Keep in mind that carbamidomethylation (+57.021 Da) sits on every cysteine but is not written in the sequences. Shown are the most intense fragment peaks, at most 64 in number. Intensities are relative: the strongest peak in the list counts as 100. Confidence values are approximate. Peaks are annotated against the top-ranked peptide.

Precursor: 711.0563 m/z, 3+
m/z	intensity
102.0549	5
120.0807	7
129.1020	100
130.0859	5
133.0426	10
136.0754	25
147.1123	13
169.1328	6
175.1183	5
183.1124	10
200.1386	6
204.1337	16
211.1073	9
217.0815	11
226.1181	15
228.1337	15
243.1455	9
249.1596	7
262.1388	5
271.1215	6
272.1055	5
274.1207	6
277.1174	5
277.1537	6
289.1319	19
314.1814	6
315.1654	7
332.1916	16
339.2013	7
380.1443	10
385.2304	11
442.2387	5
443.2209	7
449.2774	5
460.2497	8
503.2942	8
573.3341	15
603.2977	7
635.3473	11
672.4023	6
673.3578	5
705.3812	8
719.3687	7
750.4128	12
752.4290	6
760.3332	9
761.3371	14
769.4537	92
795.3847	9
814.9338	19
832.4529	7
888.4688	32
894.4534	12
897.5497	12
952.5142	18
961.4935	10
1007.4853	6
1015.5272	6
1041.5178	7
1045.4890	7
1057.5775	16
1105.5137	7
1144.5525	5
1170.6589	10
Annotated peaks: y1+ +K at 147.1123, y2+ +G at 204.1337, y3+ +Q at 332.1916, y4+ +Q at 460.2497, y5+ +L at 573.3341, y6+ +V at 672.4023, y7+ +P at 769.4537, y7++ at 385.2304, y8+ +K at 897.5497, y8++ at 449.2774, y9+ +C at 1057.5775, y10+ +L at 1170.6589, y13++ +SLE at 750.4128, y14++ +E at 814.9338, y15++ +F at 888.4688, y16++ +K at 952.5142, y16+++ at 635.3473, y17+++ +N at 673.3578, b2+ +LN at 228.1337, b4+ +KF at 503.2942, b6+ +ES at 719.3687, b7+ +L at 832.4529, b8+ +E at 961.4935, y1-H2O+ at 129.1020, y1-NH3+ at 130.0859, y3-H2O+ at 314.1814, y3-NH3+ at 315.1654, y4-H2O+ at 442.2387, y4-NH3+ at 443.2209, y7-NH3+ at 752.4290, b2-NH3+ at 211.1073, b3-NH3+ at 339.2013, b4-H2O++ at 243.1455, a2+ at 200.1386, prec-NH3+++ at 705.3812, int(ES) at 217.0815, int(LC) at 274.1207, int(FE) at 277.1174, int(CK) at 289.1319, imm(E) at 102.0549, imm(F) at 120.0807, imm(C(cam)) at 133.0426
Peptide call: LNKFESLELCKPVLQQGK
Match confidence: very high
Molecular formula: C95H159N25O28S
Calculated mass: 2130.1507 Da
Bonds covered: 17 of 17
Protein: Clathrin heavy chain (LOC116303332, A0A6P8IR16)

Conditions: This sample is of Actinia fragacea origin. The proteins underwent trypsin digestion. Instrument of acquisition: Q Exactive HF.